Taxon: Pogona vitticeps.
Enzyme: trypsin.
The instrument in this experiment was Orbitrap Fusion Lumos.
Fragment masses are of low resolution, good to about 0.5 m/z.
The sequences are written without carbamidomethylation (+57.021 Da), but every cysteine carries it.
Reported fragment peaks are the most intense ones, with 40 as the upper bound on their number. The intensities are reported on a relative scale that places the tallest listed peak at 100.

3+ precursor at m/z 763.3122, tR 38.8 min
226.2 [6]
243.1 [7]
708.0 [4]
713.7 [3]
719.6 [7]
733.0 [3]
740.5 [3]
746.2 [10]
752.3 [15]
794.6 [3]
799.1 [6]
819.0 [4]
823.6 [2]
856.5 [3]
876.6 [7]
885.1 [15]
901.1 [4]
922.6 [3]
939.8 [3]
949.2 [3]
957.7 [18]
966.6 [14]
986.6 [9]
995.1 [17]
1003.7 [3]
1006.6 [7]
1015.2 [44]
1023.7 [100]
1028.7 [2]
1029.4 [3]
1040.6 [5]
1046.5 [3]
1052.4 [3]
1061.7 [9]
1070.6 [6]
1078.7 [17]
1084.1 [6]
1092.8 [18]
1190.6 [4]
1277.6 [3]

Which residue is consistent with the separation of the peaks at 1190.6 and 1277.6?
Gap: 87.0 | Match: serine (S) | Residue mass: 87.0

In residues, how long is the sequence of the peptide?
It has 20 residues.

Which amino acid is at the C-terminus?
Asparagine (N)

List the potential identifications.
NQGGYGDRYSGSSYRDNYDN (near certain, 99%)

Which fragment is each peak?
b2-NH3 = 226.2, b2 = 243.1, y13²⁺ = 799.1, y14²⁺ = 856.5, y15²⁺ = 885.1, y16-H2O²⁺ or y16-NH3²⁺ = 957.7, y16²⁺ = 966.6, y17²⁺ = 995.1, y18²⁺ = 1023.7, y8-NH3 = 1029.4, y8 = 1046.5, b19²⁺ or y19-H2O²⁺ = 1078.7, y10 = 1190.6, y11 = 1277.6

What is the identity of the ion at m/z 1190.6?
The m/z 1190.6 peak is y10, meaning the last 10 residues (GSSYRDNYDN), charge 1+.